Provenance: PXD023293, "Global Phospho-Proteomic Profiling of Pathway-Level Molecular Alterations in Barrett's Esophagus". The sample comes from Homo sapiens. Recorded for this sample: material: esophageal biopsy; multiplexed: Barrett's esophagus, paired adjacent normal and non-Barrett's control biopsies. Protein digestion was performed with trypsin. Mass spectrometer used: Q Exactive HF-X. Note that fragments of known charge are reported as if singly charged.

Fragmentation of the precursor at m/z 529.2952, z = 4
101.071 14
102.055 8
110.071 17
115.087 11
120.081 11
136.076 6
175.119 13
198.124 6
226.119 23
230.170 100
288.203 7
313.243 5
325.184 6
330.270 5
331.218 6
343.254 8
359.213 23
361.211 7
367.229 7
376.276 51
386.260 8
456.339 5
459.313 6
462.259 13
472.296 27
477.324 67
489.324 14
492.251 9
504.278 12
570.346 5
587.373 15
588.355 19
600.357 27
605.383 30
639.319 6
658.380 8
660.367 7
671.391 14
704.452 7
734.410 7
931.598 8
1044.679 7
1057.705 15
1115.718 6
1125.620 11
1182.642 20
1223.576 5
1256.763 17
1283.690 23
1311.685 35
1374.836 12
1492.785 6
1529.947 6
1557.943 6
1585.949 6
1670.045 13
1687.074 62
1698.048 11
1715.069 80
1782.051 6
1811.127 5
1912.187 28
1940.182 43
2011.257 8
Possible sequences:
1. [+229.1629]-MMFEK[+229.1629]GEPTQTK[+229.1629], 99%
Molecular formula: C85[13C]12H159N18[15N]3O26S2
Explained intensity: 40%
Taxon: Homo sapiens
Neutral mass: 2113.152 Da
Order not fixed by the main ion series: E4-K5, P8-T9
Assigned peaks:
| m/z | ion |
|---|---|
| 230.170 | intact tag |
| 477.324 | y(2) |
| 376.276 | y(1) |
| 1311.685 | b(7) |
| 605.383 | y(3) |
| 1283.690 | a(7) |
| 1182.642 | b(6) |
| 588.355 | y(3)-NH3 |
| 587.373 | y(3)-H2O |
| 101.071 | imm. Q |
| 1125.620 | b(5) |
| 120.081 | imm. F |
| 492.251 | b(2) |
| 102.055 | imm. E |
| 361.211 | b(1) |
| 459.313 | y(2)-H2O |
| 639.319 | b(3) |